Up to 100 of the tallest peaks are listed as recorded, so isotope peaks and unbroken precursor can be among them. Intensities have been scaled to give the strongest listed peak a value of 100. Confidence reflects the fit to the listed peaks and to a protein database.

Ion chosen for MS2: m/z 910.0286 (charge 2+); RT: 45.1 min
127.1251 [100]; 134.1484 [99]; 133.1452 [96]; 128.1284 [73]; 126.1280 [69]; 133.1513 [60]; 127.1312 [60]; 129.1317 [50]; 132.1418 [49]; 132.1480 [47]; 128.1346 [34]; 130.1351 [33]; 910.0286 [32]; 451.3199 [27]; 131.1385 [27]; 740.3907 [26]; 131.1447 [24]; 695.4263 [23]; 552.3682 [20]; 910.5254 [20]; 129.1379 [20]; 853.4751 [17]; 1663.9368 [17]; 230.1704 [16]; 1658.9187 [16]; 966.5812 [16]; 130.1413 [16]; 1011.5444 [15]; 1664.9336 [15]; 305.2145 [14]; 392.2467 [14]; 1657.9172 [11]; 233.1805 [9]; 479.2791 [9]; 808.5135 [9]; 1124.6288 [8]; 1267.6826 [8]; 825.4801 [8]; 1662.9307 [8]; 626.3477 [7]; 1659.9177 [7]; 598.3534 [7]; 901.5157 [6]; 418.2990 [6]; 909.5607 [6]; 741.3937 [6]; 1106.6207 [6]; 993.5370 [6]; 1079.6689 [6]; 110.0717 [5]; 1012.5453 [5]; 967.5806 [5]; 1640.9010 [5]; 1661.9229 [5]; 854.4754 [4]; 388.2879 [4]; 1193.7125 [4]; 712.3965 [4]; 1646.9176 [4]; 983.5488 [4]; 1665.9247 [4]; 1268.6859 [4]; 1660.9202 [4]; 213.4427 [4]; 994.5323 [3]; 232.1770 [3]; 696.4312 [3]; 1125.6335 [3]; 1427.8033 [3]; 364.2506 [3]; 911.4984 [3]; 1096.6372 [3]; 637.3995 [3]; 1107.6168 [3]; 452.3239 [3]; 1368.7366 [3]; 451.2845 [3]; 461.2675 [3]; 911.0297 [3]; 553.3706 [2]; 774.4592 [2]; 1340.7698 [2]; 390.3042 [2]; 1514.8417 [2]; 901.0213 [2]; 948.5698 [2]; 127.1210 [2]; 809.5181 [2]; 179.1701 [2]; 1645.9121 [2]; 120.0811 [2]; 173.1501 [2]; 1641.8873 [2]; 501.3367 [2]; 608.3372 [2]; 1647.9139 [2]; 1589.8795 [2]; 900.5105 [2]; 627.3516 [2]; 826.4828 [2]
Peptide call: [TMTpro]-SSFNLGTIE[Methyl]TK[TMTpro]
Probability: 90%
Molecular formula: C69[13C]14H137N15[15N]4O25 | Share of listed intensity explained: 88% | Bonds covered: 9 of 10 | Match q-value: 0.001 | Species: Homo sapiens
Assignments: 451.3199 = y1, 552.3682 = y2, 695.4263 = y3, 808.5135 = y4, 966.5812 = y6, 1079.6689 = y7, 1193.7125 = y8, 1340.7698 = y9, 1427.8033 = y10, 392.2467 = b1, 479.2791 = b2, 626.3477 = b3, 740.3907 = b4, 853.4751 = b5, 1011.5444 = b7, 1124.6288 = b8, 1267.6826 = b9, 1368.7366 = b10, 948.5698 = y6-H2O, 461.2675 = b2-H2O, 608.3372 = b3-H2O, 993.5370 = b7-H2O, 1106.6207 = b8-H2O, 364.2506 = a1, 451.2845 = a2, 598.3534 = a3, 712.3965 = a4, 825.4801 = a5, 983.5488 = a7, 1096.6372 = a8, 901.0213 = parent-H2O 2+, 901.5157 = parent-NH3 2+, 910.0286 = parent 2+, 120.0811 = imm F, 305.2145 = intact tag, 126.1280 = reporter, 127.1210 = reporter, 127.1251 = reporter, 127.1312 = reporter, 128.1284 = reporter, 128.1346 = reporter, 129.1317 = reporter, 129.1379 = reporter, 130.1351 = reporter, 130.1413 = reporter, 131.1385 = reporter, 131.1447 = reporter, 132.1418 = reporter, 132.1480 = reporter, 133.1452 = reporter, 133.1513 = reporter, 134.1484 = reporter, 452.3239 = y1 13C, 553.3706 = y2 13C, 627.3516 = b3 13C, 696.4312 = y3 13C, 741.3937 = b4 13C, 809.5181 = y4 13C, 826.4828 = a5 13C, 854.4754 = b5 13C, 910.5254 = parent 2+ 13C, 911.0297 = parent 2+ 13C2, 967.5806 = y6 13C, 994.5323 = b7-H2O 13C, 1012.5453 = b7 13C, 1107.6168 = b8-H2O 13C, 1125.6335 = b8 13C, 1268.6859 = b9 13C

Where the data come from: The origin of the sample is Homo sapiens. The sample: material: cells; health: childhood B cell precursor acute lymphoblastic leukemia; extract: soluble protein after heat treatment; fraction: 56. For digestion, trypsin was used. Spectra were acquired by HCD fragmentation; the instrument was Q Exactive HF.